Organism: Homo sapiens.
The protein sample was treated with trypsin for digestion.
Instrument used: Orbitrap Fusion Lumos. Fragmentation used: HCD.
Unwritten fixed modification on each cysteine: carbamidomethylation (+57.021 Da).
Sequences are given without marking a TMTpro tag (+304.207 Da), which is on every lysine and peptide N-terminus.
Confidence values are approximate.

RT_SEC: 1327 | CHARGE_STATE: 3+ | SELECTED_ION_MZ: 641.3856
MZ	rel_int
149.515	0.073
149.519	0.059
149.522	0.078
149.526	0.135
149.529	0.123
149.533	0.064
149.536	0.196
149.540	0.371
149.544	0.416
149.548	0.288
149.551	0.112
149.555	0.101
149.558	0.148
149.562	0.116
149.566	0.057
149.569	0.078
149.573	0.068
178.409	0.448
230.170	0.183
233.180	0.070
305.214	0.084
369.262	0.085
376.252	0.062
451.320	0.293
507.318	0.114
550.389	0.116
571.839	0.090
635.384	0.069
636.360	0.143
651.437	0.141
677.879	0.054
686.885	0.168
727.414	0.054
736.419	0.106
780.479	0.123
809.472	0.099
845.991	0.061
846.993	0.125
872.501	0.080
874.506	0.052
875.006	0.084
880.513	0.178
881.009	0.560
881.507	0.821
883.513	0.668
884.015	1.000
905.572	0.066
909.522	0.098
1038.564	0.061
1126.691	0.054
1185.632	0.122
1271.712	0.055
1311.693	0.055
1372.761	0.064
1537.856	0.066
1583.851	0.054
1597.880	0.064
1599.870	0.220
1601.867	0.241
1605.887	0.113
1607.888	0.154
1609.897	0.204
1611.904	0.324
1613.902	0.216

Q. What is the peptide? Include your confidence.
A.
- KFEEETVK, confident

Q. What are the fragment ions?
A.
y1 451.320
y2 550.389
y3 651.437
y4 780.479
y5 909.522
y6 1038.564
y7 1185.632
b1^2 369.262
b3^2 507.318
b4^2 571.839
b5 1271.712
b5^2 636.360
b6 1372.761
b6^2 686.885
b7^2 736.419
b6-H2O^2 677.879
b7-H2O^2 727.414
precursor-H2O^3 635.384
cleaved tag 305.214